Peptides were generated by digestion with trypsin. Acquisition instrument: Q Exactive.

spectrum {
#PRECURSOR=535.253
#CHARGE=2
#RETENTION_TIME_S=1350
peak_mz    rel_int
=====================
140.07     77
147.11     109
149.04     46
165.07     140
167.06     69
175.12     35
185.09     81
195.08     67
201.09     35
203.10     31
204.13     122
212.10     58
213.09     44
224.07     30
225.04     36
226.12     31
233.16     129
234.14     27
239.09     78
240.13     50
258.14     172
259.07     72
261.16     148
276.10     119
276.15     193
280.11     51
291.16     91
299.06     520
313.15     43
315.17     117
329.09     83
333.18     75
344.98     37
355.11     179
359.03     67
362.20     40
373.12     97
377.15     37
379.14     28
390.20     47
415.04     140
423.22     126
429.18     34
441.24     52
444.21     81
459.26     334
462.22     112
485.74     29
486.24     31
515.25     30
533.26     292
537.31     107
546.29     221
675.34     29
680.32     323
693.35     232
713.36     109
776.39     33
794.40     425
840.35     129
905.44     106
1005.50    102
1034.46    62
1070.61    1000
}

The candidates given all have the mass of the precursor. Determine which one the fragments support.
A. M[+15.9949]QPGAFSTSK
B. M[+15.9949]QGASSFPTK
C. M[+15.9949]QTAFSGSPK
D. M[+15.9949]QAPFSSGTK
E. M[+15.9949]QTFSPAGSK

E, sequence M[+15.9949]QTFSPAGSK. Matching the b and y ions to the spectrum gives 4 for A, 3 for B, 5 for C, 3 for D and 10 for E.

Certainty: 0.99
Matched peaks:
  147.11 y1 +K
  234.14 y2 +S
  291.16 y3 +G
  362.20 y4 +A
  459.26 y5 +P
  546.29 y6 +S
  693.35 y7 +F
  794.40 y8 +T
  276.10 b2 +M[+15.9949]Q
  377.15 b3 +T
  441.24 y5-H2O
  675.34 y7-H2O
  776.39 y8-H2O
  905.44 y9-NH3
  212.10 b2-CH4SO
  259.07 b2-NH3
  313.15 b3-CH4SO
  226.12 internal PAG